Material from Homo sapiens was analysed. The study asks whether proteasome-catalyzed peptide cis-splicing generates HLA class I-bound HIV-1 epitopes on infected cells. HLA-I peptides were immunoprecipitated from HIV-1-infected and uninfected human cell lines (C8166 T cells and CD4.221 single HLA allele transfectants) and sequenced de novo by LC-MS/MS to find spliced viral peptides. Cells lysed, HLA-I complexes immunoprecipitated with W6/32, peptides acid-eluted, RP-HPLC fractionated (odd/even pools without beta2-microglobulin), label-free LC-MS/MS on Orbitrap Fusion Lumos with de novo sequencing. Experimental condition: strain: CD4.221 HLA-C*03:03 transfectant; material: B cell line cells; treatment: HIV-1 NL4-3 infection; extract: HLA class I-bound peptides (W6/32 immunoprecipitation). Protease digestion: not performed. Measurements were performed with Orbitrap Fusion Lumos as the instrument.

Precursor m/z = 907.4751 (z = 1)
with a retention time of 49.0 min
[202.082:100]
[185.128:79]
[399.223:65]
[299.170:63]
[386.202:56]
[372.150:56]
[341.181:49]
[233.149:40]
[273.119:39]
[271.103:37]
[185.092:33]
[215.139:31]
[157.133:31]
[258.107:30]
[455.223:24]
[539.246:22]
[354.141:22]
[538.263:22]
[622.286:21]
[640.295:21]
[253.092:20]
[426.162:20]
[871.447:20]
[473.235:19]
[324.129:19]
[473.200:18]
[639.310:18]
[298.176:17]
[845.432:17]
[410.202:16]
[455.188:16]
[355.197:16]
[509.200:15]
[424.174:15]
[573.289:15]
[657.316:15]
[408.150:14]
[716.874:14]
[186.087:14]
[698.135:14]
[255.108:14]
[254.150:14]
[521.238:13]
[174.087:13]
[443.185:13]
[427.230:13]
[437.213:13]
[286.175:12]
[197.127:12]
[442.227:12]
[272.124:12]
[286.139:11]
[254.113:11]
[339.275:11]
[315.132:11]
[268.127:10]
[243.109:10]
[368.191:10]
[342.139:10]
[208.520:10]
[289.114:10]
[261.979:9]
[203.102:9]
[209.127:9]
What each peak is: 185.128 b2, 299.170 b3, 386.202 b4, 233.149 y2, 273.119 int ANS, 271.103 int NSS-H2O, 215.139 y2-H2O, 157.133 a2, 455.223 b5-H2O, 473.235 b5, 657.316 b7-H2O, 255.108 int ANS-H2O, 368.191 b4-H2O, 289.114 int NSS
Possible sequences:
1) LANSSTTTL (very strong)
Modified residues: none; Elemental formula: C37H66N10O16; Monoisotopic mass: 906.4658 Da; Error: +2.2 ppm; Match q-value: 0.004; Source protein: Protein PRRC2B (PRRC2B, Q5JSZ5); Order not shown by the fragments: L1-A2, T8-L9